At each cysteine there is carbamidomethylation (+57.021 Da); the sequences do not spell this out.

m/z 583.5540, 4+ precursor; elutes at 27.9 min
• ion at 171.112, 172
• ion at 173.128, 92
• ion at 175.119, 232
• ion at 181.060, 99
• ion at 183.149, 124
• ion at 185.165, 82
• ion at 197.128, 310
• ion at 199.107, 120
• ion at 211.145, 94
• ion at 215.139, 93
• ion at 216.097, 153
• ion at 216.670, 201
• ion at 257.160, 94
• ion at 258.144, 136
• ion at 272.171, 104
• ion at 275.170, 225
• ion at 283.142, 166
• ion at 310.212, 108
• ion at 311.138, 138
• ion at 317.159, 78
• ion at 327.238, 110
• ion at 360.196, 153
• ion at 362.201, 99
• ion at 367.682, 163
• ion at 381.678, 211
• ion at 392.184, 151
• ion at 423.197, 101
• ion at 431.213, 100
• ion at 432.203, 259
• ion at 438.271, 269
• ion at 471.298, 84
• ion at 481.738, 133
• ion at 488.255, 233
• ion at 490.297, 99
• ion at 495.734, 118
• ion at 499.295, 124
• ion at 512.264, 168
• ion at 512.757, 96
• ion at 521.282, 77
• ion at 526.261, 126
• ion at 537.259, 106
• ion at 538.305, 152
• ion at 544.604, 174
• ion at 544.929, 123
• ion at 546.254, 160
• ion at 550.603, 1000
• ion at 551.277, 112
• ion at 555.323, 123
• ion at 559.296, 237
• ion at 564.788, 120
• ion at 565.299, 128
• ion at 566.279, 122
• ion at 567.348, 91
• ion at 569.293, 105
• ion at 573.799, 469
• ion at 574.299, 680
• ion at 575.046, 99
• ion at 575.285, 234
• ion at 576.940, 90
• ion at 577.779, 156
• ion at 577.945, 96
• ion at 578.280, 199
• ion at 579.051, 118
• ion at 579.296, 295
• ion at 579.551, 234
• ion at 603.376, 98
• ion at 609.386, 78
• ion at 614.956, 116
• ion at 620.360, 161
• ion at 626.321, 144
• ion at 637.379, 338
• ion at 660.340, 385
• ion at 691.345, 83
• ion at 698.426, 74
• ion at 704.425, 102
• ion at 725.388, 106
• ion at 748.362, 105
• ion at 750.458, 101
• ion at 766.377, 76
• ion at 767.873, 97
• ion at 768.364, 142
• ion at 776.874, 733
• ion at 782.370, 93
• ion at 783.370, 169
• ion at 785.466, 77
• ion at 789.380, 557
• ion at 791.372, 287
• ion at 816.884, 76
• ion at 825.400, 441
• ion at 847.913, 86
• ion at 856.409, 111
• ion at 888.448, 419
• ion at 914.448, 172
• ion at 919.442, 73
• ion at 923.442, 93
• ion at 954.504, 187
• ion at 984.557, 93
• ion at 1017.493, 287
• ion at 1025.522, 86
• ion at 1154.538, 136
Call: QGRPVVICDKEDTETIKNTK [90%]
Monoisotopic mass: 2330.1900 Da | Precursor mass error: -1.3 ppm | Bonds covered: 8 of 19 | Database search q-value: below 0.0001 | From protein: Glutamine--fructose-6-phosphate aminotransferase [isomerizing] 1 (Gfpt1, P47856) | Position in protein: 629-648 | Precursor neutral mass: 2330.187 Da
Fragment ions: {"362.201": "y3+", "490.297": "y4+", "603.376": "y5+", "704.425": "y6+", "791.372": "y13++", "847.913": "y14++", "538.305": "b5+", "637.379": "b6+", "750.458": "b7+", "1025.522": "b9+", "576.940": "b15+++", "782.370": "y13-H2O++", "888.448": "y15-H2O++", "521.282": "b5-NH3+", "620.360": "b6-NH3+", "856.409": "b15-NH3++", "579.051": "p-H2O++++", "579.296": "p-NH3++++", "579.551": "p-NH3++++ isotope"}

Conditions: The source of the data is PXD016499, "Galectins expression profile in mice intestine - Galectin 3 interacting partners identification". The sample under study is from Mus musculus. Conditions of this sample: strain: C57BL/6; material: jejunum enterocytes. Digest: trypsin. Fragmentation by HCD.